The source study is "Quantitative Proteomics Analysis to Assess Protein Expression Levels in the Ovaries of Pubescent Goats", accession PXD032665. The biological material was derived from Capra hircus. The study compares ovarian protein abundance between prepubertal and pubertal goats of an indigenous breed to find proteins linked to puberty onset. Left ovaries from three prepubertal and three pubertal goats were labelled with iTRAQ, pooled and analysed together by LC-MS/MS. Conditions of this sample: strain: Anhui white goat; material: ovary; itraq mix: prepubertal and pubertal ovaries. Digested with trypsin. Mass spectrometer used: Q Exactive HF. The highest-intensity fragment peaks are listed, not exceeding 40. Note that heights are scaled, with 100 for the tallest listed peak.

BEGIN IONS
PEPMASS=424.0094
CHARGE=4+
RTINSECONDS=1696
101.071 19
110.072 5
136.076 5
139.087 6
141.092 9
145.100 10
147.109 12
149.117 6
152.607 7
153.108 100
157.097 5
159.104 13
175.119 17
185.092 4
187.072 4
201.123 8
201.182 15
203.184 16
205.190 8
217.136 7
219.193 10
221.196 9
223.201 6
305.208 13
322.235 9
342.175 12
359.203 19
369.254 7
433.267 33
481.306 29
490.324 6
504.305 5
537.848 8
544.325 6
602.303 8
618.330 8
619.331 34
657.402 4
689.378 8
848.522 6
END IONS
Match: [iTRAQ8plex]-QADIIGK[iTRAQ8plex]PSR (99%)
Modifications: an iTRAQ 8-plex tag on the N-terminus and an iTRAQ 8-plex tag on K7; Molecular formula: C60[13C]14H129N21[15N]2O21; Share of listed intensity explained: 37%; Residues the ladder does not order: G6-K7, P8-S9
Fragment annotation: y1 +R (175.119); y3 +PS (359.203); y5 +GK[iTRAQ8plex] (848.522); y6(2+) +I (481.306); y7(2+) +I (537.848); b1 +[iTRAQ8plex]-Q (433.267); b2 +A (504.305); b3 +D (619.331); y3-NH3 (342.175); b3-NH3 (602.303); immonium Q (101.071)